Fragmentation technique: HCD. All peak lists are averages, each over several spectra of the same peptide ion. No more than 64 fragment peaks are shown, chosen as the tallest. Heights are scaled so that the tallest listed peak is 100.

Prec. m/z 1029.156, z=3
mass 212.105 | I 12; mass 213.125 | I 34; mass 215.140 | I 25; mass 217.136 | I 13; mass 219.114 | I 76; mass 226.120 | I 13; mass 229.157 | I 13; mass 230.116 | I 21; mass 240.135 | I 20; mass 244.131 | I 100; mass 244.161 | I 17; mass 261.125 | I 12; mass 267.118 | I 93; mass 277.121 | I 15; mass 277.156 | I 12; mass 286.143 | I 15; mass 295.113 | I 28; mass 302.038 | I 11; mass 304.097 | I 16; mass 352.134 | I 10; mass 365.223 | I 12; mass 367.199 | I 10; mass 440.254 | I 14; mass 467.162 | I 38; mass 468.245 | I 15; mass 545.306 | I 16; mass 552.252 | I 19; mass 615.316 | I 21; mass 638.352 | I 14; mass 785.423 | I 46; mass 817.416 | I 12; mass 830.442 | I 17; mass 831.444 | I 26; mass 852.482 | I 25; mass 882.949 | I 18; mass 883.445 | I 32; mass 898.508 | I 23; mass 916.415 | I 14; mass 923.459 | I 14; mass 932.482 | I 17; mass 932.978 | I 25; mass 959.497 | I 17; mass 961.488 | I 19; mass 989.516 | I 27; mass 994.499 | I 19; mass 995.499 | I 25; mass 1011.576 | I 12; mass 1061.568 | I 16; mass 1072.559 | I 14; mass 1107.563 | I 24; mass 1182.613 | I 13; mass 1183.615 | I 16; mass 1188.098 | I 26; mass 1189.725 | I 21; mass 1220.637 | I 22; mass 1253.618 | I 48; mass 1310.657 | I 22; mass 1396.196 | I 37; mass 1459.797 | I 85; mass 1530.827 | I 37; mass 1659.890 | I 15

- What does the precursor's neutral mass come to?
  3084.446 Da, calculated as (m/z − 1.00728) × 3.

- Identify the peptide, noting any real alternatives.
  1. YMGDIMADDENTAKAPSYTLIGLFTGYK (confidence 0.99)

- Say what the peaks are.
  267.118 (a2); 286.143 (GDI internal); 295.113 (b2); 304.097 (MGD internal); 352.134 (b3); 367.199 (y3); 467.162 (b4); 468.245 (y4); 615.316 (y5); 638.352 (y11++); 785.423 (y7); 898.508 (y8); 1188.098 (y22++); 1253.618 (y23++); 1396.196 (y26++); 1459.797 (y13); 1530.827 (y14)

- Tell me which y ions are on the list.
  y3, y4, y5, y7, y8, y11, y13, y14, y22, y23 and y26.

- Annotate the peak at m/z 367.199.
  m/z 367.199 is identified as y3, representing the last 3 residues (GYK), charge 1+.

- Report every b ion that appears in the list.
  b2, b3 and b4.